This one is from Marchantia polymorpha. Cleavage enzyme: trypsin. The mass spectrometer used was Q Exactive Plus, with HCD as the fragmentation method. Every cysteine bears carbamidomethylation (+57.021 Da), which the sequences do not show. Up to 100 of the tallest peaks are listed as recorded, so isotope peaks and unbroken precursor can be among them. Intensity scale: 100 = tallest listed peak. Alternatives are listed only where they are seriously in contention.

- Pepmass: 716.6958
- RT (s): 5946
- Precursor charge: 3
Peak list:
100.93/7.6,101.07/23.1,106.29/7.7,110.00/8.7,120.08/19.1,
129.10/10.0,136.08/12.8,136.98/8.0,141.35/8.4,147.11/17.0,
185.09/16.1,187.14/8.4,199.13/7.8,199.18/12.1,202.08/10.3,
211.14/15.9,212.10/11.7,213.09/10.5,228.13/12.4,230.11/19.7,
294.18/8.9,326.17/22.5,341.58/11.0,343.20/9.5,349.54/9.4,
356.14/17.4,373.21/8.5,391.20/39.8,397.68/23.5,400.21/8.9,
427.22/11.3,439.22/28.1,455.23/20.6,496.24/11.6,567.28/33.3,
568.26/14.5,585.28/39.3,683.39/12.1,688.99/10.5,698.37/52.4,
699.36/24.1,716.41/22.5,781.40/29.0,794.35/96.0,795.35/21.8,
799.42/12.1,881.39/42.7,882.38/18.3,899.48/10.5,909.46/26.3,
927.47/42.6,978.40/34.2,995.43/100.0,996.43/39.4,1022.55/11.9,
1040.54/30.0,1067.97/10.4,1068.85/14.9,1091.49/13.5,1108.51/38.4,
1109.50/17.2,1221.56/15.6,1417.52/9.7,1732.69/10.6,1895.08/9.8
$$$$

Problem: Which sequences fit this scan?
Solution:
* DPLTSALTQLLNSPEEYEK: 98%

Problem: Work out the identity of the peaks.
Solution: y1+ +K = 147.11, y3+ +YE = 439.22, y4+ +E = 568.26, y6+ +PE = 794.35, y6++ = 397.68, y7+ +S = 881.39, y8+ +N = 995.43, y9+ +L = 1108.51, b2+ +DP = 213.09, b3+ +L = 326.17, b4+ +T = 427.22, b6+ +SA = 585.28, b7+ +L = 698.37, b8+ +T = 799.42, b9+ +Q = 927.47, y1-H2O+ = 129.10, y8-NH3+ = 978.40, y9-NH3+ = 1091.49, b5-H2O+ = 496.24, b6-H2O+ = 567.28, b8-H2O+ = 781.40, b9-H2O+ = 909.46, b10-H2O+ = 1022.55, a2+ = 185.09, a9+ = 899.48, int NS = 202.08, int PL = 211.14, int TQ-H2O = 212.10, int LN = 228.13, int TQ = 230.11, int LTQ = 343.20, int PEE = 356.14, int LTSA = 373.21, immonium Q = 101.07, immonium Y = 136.08, y6+ 13C = 795.35, y7+ 13C = 882.38, y8+ 13C = 996.43